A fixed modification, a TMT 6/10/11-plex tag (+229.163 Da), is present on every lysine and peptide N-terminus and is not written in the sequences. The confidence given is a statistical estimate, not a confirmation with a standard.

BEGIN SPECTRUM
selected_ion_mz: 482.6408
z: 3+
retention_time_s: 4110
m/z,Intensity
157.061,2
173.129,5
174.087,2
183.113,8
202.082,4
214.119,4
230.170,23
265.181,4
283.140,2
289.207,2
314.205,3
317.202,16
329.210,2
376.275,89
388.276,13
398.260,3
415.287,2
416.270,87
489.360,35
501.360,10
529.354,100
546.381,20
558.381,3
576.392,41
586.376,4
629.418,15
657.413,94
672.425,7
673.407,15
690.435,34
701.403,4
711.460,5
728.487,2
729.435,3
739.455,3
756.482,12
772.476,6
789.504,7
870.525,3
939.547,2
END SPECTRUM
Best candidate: SVLQVNSLK - 0.99
Mods: only the fixed ones
Chemical formula: C59[13C]8H118N14[15N]2O18
Theoretical neutral mass: 1444.9019 Da
Precursor error: -0.9 ppm
Matched intensity: 91%
Bonds covered: 8 of 8
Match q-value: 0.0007
Observed mass: 1444.901 Da
Stretches of unproven order: none
Explained peaks: internal NS-CO at 174.087 | internal NS at 202.082 | internal VN at 214.119 | intact tag at 230.170 | a1 at 289.207 | b1 at 317.202 | y1 at 376.275 | a2 at 388.276 | b2-H2O at 398.260 | b2 at 416.270 | y2 at 489.360 | a3 at 501.360 | b3 at 529.354 | y3-H2O at 558.381 | y3 at 576.392 | a4 at 629.418 | b4 at 657.413 | y4-H2O at 672.425 | y4-NH3 at 673.407 | y4 at 690.435 | a5 at 728.487 | b5-NH3 at 739.455 | b5 at 756.482 | y5-NH3 at 772.476 | y5 at 789.504 | b6 at 870.525 | b7-H2O at 939.547

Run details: Sample organism: Drosophila melanogaster. Sample conditions: run type: fraction series; strain: w1118; material: thorax (skeletal muscle), male; mixed conditions: age 1 week and 8 weeks; fraction: 7. Protein digestion was performed with trypsin. MS/MS on Orbitrap Fusion, fragmentation by HCD.